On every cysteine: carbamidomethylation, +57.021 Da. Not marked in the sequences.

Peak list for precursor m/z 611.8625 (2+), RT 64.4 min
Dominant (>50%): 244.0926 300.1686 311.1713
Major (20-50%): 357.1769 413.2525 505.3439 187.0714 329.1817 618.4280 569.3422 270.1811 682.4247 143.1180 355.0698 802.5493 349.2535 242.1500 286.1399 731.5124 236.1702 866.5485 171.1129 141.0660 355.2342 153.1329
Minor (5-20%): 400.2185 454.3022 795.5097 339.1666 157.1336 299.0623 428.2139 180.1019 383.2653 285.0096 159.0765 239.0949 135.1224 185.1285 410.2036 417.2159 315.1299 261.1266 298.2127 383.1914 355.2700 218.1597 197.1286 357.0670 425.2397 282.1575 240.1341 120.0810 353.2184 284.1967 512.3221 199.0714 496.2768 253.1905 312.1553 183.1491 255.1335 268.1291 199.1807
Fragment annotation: 153.1329 = y1, 300.1686 = y2, 413.2525 = y3, 512.3221 = y4, 569.3422 = y5, 682.4247 = y6, 795.5097 = y7, 866.5485 = y8, 187.0714 = b2, 244.0926 = b3, 357.1769 = b4, 428.2139 = b5, 135.1224 = y1-H2O, 236.1702 = y2-CH4SO, 282.1575 = y2-H2O, 349.2535 = y3-CH4SO, 505.3439 = y5-CH4SO, 618.4280 = y6-CH4SO, 731.5124 = y7-CH4SO, 802.5493 = y8-CH4SO, 339.1666 = b4-H2O, 410.2036 = b5-H2O, 159.0765 = a2, 329.1817 = a4, 400.2185 = a5, 242.1500 = internal GLA, 270.1811 = internal LGV, 284.1967 = internal ILG, 286.1399 = internal DGL, 298.2127 = internal LAI, 355.2342 = internal GLAI, 383.2653 = internal ILGV, 417.2159 = internal GVLM[+15.9949]
Peptide: ADGLAILGVLM[+15.9949]K[+6.0201] - 99%
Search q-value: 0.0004 | Neutral mass: 1221.710 Da

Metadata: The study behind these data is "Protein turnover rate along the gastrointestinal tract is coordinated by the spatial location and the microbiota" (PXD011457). Material from Mus musculus was analysed. Conditions of this sample: treatment: germ-free. Enzyme: trypsin. Fragmentation used: HCD.